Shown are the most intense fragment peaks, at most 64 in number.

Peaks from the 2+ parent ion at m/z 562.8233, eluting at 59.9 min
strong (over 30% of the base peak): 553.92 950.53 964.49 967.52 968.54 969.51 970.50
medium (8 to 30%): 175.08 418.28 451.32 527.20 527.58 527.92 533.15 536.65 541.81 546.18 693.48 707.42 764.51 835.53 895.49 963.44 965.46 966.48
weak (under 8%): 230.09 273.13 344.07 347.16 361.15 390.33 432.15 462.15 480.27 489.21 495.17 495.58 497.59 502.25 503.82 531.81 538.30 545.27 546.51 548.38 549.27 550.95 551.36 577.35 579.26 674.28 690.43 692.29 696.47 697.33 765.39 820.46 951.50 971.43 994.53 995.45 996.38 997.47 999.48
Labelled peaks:
175.08 y1
361.15 y3
432.15 y4
579.26 y5
707.42 y6
418.28 b1
546.51 b2
693.48 b3
764.51 b4
835.53 b5
950.53 b6
273.13 y2-NH3
690.43 y6-NH3
390.33 a1
553.92 p-H2O^2+
765.39 b4 isotope
951.50 b6 isotope
Proposed sequence: [TMTpro]-LQFAADR
ID confidence: 0.99
Error: +0.9 ppm | Matched intensity: 36% | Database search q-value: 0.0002 | Measured neutral mass: 1123.632 Da | Order not fixed by the main ion series: none

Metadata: The sample comes from Streptomyces formicae. The sample: material: whole-cell biomass; medium: SFM agar; time: 5 days growth. enzyme=trypsin. Acquisition: CID on Orbitrap Eclipse. Fragment masses are of low resolution, good to about 0.5 m/z.